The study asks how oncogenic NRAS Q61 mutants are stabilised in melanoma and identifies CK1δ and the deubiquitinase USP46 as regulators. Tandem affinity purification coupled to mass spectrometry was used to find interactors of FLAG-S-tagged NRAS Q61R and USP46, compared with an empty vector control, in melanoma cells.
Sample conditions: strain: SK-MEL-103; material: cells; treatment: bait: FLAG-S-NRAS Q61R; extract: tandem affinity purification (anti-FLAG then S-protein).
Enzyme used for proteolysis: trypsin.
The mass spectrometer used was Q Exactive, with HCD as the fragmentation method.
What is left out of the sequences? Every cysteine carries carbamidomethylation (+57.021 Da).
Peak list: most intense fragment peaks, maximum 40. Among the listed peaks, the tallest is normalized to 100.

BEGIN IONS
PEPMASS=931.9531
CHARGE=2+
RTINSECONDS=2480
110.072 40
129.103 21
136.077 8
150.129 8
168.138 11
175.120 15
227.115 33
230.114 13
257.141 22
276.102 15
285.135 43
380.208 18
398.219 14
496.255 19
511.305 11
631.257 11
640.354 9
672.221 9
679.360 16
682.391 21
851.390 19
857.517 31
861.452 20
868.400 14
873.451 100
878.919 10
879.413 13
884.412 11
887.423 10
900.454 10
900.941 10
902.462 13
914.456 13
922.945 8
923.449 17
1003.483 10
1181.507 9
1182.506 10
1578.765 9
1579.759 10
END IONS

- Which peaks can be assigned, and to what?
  [(110.072, "Imm-H"), (227.115, "y2"), (257.141, "a2"), (285.135, "b2"), (380.208, "b3-H2O"), (398.219, "b3"), (496.255, "y5"), (511.305, "b4"), (640.354, "b5"), (851.390, "y8"), (878.919, "b15-NH3 2+"), (879.413, "b15-NH3 2+ 13C"), (884.412, "b7"), (887.423, "b15 2+"), (922.945, "prec-H2O 2+"), (923.449, "prec-NH3 2+"), (1578.765, "y14"), (1579.759, "y14 13C")]

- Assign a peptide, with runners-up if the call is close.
  HFLLEEDKPEEPTAHA
Estimated probability: 99%

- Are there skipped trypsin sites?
  Zero.

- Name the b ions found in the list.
  b2, b3, b4, b5, b7 and b15.